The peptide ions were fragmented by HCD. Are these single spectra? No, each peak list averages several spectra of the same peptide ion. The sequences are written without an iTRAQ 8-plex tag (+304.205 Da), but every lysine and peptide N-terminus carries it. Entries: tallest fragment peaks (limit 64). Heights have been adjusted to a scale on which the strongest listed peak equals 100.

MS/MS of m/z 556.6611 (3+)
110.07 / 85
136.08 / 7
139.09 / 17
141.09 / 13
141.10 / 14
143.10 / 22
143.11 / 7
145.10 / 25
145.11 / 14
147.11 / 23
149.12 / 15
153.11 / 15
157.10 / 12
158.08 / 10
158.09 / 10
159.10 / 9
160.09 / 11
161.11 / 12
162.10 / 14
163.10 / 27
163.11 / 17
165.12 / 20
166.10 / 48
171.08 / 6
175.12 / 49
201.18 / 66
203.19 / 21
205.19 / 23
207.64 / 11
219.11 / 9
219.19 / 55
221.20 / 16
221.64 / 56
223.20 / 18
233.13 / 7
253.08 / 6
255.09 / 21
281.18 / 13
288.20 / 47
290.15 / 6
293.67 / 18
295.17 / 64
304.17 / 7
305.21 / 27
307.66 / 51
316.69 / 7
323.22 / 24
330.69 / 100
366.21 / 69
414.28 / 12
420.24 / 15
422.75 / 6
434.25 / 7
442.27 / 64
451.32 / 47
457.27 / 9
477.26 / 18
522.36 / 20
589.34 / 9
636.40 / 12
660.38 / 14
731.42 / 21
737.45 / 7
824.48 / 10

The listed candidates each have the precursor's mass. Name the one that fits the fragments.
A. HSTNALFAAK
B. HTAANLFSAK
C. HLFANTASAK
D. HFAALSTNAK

D: HFAALSTNAK.

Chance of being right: 99%
Ions assigned: 451.32 [y1] | 522.36 [y2] | 636.40 [y3] | 737.45 [y4] | 824.48 [y5] | 442.27 [b1] | 221.64 [b1^2+] | 589.34 [b2] | 295.17 [b2^2+] | 660.38 [b3] | 330.69 [b3^2+] | 731.42 [b4] | 366.21 [b4^2+] | 422.75 [b5^2+] | 457.27 [b6-H2O^2+] | 414.28 [a1] | 290.15 [FAA internal] | 110.07 [immonium H] | 305.21 [whole tag]